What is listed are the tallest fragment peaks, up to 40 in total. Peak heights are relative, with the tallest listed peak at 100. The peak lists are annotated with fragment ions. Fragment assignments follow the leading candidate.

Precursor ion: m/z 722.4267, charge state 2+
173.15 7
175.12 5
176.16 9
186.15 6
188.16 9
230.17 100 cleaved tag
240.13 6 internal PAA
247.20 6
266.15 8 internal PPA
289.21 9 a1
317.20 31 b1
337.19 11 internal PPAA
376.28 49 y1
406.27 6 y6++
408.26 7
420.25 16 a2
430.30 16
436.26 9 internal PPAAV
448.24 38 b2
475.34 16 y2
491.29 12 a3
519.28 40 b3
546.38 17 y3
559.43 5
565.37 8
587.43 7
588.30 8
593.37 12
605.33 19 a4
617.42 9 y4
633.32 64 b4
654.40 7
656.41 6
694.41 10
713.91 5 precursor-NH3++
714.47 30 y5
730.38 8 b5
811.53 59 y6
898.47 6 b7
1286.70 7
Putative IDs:
* [TMT6plex]-SMANPPAAVK[TMT6plex] - 0.99
Mods: a TMT 6/10/11-plex tag on the N-terminus and a TMT 6/10/11-plex tag on K10
Formula: C58[13C]8H112N14[15N]2O17S
Theoretical neutral mass: 1442.8321 Da
Share of listed intensity explained: 81%
Bonds covered: 9 of 9
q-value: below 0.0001
Taxon: Mus musculus

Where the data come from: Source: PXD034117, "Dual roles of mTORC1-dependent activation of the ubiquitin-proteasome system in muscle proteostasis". The sample was sourced from Mus musculus. Proteins were proteolysed with trypsin. MS used: Q Exactive HF.